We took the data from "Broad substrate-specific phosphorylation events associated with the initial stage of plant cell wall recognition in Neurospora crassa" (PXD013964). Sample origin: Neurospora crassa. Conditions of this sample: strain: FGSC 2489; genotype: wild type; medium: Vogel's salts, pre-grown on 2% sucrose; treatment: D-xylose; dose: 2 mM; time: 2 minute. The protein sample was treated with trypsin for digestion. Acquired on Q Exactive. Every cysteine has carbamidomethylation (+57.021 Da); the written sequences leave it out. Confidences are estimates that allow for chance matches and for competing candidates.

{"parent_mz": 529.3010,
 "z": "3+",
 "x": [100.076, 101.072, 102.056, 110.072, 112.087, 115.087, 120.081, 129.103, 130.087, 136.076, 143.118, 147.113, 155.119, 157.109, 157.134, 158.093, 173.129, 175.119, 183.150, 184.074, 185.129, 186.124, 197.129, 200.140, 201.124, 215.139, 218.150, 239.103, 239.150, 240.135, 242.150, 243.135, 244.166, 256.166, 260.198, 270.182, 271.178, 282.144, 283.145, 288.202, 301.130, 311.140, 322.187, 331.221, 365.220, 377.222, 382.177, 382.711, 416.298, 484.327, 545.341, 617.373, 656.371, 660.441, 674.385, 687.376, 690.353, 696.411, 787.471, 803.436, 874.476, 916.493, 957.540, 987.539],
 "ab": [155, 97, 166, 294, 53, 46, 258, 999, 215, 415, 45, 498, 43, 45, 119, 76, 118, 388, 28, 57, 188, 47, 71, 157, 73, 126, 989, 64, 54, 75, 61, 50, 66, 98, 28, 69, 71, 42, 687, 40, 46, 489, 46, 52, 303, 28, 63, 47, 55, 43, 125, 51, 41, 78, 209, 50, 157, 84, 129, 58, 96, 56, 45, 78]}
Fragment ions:
| m/z | ion |
|---|---|
| 175.12 | y(1) |
| 416.30 | y(3) |
| 545.34 | y(4) |
| 674.39 | y(5) |
| 787.47 | y(6) |
| 987.54 | y(8) |
| 157.11 | y(1)-H2O |
| 158.09 | y(1)-NH3 |
| 200.14 | y(3)-NH3^2+ |
| 656.37 | y(5)-H2O |
| 239.15 | b(2)-H2O |
| 240.14 | b(2)-NH3 |
| 120.08 | b(2)-H2O^2+ |
| 101.07 | a(1) |
| 102.06 | immonium E |
| 112.09 | immonium R-NH3 |
Peptide candidates: {"QKLTQAEIEELKR": "very strong"}
Modified residues: none
Calculated mass: 1584.8835 Da
Precursor mass error: -1.5 ppm
Cleavages seen: 6 of 12
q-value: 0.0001
Protein: tRNA (adenine(58)-N(1))-methyltransferase non-catalytic subunit TRM6 (NCU09571, Q7S4M9)
Taxon: Neurospora crassa
Measured neutral mass: 1584.881 Da
Stretches of unproven order: Q1-Q5, A6-E7, L11-K12